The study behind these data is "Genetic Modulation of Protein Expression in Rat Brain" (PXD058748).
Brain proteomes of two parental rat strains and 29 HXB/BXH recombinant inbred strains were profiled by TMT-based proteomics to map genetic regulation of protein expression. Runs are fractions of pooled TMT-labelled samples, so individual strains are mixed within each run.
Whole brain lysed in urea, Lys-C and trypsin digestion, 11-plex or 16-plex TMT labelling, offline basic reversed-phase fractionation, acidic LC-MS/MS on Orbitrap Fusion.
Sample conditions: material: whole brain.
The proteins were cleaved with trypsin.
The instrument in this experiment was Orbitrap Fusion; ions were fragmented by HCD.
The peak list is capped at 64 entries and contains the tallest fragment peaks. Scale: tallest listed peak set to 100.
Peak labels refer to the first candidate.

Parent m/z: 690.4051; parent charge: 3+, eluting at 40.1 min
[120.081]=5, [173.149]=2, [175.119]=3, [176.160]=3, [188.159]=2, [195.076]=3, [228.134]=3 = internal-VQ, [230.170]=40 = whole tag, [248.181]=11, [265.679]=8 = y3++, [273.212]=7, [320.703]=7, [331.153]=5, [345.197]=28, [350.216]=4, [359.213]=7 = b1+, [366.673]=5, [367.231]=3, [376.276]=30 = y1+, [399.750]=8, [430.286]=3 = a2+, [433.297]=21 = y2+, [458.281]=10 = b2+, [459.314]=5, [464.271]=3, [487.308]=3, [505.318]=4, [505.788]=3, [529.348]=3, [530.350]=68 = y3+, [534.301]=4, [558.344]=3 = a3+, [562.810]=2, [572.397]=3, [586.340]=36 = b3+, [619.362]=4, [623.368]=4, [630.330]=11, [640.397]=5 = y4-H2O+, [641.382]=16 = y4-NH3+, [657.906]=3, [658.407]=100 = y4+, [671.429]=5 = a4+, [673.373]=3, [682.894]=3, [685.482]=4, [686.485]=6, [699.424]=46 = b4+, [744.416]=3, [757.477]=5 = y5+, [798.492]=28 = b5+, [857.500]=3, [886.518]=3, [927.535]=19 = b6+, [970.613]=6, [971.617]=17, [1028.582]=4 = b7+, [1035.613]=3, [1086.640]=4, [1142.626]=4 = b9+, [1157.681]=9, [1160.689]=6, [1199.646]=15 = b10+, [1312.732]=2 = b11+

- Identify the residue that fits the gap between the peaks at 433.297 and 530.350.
  The difference is 97.053, which corresponds to proline (P), residue mass 97.053.

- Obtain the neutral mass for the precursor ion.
  Using (m/z − 1.00728) × 3, the mass is 2068.193 Da.

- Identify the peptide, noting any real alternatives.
  [+229.1629]-EVQLVETGGGLVQPGK[+229.1629] (99%)